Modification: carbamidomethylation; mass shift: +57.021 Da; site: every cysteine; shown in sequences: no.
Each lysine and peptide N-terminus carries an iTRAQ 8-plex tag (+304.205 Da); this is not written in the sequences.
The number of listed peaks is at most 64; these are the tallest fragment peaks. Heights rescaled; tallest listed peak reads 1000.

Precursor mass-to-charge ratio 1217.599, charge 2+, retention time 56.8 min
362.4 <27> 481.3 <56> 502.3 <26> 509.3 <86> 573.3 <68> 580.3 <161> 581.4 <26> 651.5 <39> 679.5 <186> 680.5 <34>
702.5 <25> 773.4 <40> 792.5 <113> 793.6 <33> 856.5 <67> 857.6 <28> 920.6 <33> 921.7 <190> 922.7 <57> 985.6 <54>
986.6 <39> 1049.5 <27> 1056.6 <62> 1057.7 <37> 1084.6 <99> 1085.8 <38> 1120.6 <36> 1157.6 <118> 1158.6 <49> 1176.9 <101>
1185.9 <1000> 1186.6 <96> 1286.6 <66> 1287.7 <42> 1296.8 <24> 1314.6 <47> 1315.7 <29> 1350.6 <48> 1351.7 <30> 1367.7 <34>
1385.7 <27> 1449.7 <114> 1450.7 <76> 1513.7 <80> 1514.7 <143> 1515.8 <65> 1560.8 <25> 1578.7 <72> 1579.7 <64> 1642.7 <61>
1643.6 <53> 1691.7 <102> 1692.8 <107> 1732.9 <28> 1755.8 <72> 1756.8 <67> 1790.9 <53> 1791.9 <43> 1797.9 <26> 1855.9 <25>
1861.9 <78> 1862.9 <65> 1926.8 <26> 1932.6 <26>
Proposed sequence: GFAVLEYETAEM(ox)AEAAQQR [firm, 99%]
Chemical formula: C98[13C]7H164N27[15N]O36S
Calculated mass: 2433.1789 Da
Ions assigned: 502.3: y4, 573.3: y5, 702.5: y6, 773.4: y7, 920.6: y8, 1049.5: y9, 1120.6: y10, 1350.6: y12, 1513.7: y13, 1642.7: y14, 1755.8: y15, 362.4: b1, 509.3: b2, 580.3: b3, 679.5: b4, 792.5: b5, 921.7: b6, 1084.6: b7, 1314.6: b9, 1385.7: b10, 1514.7: b11, 1732.9: b13, 1861.9: b14, 1296.8: b9-H2O, 1367.7: b10-H2O, 481.3: a2, 651.5: a4, 1056.6: a7, 581.4: b3 isotope, 680.5: b4 isotope, 793.6: b5 isotope, 922.7: b6 isotope, 1085.8: b7 isotope, 1315.7: b9 isotope, 1351.7: y12 isotope, 1515.8: b11 isotope, 1643.6: y14 isotope, 1756.8: y15 isotope, 1862.9: b14 isotope

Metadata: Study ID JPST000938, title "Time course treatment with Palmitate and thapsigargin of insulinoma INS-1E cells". Origin (species): Rattus rattus. The sample: material: INS-1E insulinoma cells; strain: INS-1E. Peptides were generated by digestion with trypsin. Spectra were acquired by CID fragmentation; the instrument was LTQ Orbitrap Velos. Expect fragment mass errors of up to 0.5 m/z.